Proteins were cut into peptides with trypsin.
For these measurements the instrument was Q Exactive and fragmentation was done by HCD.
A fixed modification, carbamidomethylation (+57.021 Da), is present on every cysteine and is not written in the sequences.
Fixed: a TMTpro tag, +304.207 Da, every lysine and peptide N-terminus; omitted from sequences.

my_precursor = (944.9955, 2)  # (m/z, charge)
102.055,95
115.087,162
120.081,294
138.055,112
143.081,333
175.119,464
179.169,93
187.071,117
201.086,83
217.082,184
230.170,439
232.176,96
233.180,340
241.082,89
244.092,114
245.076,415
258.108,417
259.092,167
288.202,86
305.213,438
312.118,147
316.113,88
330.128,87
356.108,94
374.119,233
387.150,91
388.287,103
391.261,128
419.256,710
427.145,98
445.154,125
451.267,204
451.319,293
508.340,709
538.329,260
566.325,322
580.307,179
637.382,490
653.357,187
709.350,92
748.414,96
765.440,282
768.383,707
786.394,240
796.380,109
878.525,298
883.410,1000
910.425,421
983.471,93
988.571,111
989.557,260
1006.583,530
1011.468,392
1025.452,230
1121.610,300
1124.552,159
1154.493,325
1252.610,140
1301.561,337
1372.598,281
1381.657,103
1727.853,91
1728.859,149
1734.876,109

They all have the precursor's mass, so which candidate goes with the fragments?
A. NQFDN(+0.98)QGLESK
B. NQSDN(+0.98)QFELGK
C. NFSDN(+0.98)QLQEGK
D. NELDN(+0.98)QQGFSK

NFSDN(+0.98)QLQEGK, choice C. Matched b and y ions per candidate: 2 for A, 4 for B, 16 for C and 2 for D.

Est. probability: 0.99
What each peak is:
E immonium: 102.055
F immonium: 120.081
int EG: 187.071
int N(+0.98)Q: 244.092
int QE: 258.108
tag ion: 305.213
a1: 391.261
b1: 419.256
y1: 451.319
y2: 508.340
a2: 538.329
b2: 566.325
y3: 637.382
b3: 653.357
y4-17: 748.414
y4: 765.440
b4: 768.383
y5: 878.525
b5: 883.410
a6: 983.471
y6-18: 988.571
y6-17: 989.557
y6: 1006.583
b6: 1011.468
y7: 1121.610
b7: 1124.552
b8: 1252.610
b9: 1381.657